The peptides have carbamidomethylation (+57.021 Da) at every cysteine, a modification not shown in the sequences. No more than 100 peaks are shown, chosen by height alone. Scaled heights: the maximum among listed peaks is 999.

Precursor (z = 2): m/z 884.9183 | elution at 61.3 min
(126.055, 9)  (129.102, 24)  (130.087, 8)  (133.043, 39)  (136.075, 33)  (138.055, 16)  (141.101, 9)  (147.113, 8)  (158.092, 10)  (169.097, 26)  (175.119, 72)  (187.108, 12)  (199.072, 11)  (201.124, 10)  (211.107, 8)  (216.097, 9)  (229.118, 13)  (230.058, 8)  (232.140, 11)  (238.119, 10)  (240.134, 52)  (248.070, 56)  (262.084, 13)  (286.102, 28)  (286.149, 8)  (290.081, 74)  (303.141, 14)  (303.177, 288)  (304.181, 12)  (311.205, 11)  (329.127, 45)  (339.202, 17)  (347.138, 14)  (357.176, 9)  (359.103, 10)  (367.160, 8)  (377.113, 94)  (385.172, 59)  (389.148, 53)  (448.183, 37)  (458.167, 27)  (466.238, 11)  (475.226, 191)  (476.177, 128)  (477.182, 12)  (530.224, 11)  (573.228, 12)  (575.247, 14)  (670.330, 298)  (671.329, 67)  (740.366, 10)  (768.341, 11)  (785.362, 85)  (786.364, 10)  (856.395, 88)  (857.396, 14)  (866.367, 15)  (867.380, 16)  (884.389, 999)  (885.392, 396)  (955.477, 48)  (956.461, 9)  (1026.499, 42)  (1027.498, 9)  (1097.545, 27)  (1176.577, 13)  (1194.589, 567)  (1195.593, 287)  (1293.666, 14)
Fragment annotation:
ion	m/z
y1	175.12
y2	232.14
y3	303.18
y4	466.24
y6	670.33
y7	785.36
y8	856.40
y9	955.48
y10	1026.50
y11	1097.55
y12	1194.59
y13	1293.67
b2	187.11
b3	347.14
b4	476.18
b5	575.25
y1-NH3	158.09
y3-NH3	286.15
y7-NH3	768.34
b2-H2O	169.10
b3-H2O	329.13
b4-H2O	458.17
a4	448.18
int EV-CO	201.12
int EV-H2O	211.11
int EV	229.12
int SC-H2O	230.06
int PAA	240.13
int SC	248.07
int CE-CO	262.08
int CE	290.08
int VPAA	339.20
int AVAN[Deamidated]	357.18
int SCE-H2O	359.10
int SCE	377.11
int CEV	389.15
Imm-C(cam)	133.04
Imm-Y	136.08
y3 M+1	304.18
b4 M+1	477.18
y6 M+1	671.33
y7 M+1	786.36
y8 M+1	857.40
y10 M+1	1027.50
y12 M+1	1195.59
Rank 1: VSCEVPAAVAN[Deamidated]GFYAGR
ID confidence: 0.99
Chemical formula: C77H117N21O25S; Calculated mass: 1767.8250 Da; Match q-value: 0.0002; From protein: Sushi, von Willebrand factor type A, EGF and pentraxin domain-containing protein 1 (DPMN_082738, A0A9D3Y9T2); Residues: 2020-2036

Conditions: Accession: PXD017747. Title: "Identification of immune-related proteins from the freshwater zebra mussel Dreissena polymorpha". This one is from Dreissena polymorpha. Proteins were subjected to digestion with trypsin. Data were collected on Q Exactive HF.